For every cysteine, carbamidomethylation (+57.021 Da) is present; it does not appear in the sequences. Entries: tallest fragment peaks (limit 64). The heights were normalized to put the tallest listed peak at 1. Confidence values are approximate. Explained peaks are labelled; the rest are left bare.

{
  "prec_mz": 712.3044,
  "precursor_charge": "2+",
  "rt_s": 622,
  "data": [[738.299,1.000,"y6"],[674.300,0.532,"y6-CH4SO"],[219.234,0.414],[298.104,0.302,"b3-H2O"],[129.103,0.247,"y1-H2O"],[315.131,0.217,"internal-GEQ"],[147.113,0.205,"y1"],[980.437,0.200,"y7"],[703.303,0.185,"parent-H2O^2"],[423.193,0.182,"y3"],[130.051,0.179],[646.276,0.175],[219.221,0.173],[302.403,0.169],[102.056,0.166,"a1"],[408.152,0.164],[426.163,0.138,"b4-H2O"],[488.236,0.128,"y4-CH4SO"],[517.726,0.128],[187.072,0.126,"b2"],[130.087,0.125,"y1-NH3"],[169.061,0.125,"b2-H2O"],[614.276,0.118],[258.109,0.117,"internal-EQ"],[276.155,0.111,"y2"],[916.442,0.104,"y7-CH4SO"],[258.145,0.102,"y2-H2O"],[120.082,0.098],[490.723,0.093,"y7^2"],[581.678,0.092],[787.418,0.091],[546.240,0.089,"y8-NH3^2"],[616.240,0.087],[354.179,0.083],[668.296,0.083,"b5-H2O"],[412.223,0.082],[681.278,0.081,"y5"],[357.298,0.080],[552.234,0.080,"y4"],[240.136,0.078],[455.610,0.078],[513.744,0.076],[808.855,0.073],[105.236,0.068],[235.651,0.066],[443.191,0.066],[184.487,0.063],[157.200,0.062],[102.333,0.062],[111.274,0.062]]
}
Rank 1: EGEQK[GG]GEEM[Oxidation]EK [99%]
Modifications: a diglycine remnant of ubiquitin on K5 and oxidation on M9 | Formula: C55H90N16O26S | Monoisotopic mass: 1422.5933 Da | Mass error: +0.7 ppm | Explained intensity: 62% | Bond coverage: 8 of 10 | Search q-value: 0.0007 | Organism: Homo sapiens | Precursor neutral mass: 1422.594 Da

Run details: organism=Homo sapiens. Experimental condition: strain: U2OS; material: cells; treatment: MG132 (proteasome inhibitor); dose: 10 µM; time: 4 h; medium: DMEM with 10% fetal bovine serum; extract: diGly (K-ε-GG) antibody enrichment; fraction: pool P2. Enzymatic digestion was performed using trypsin. Acquisition: HCD on Q Exactive.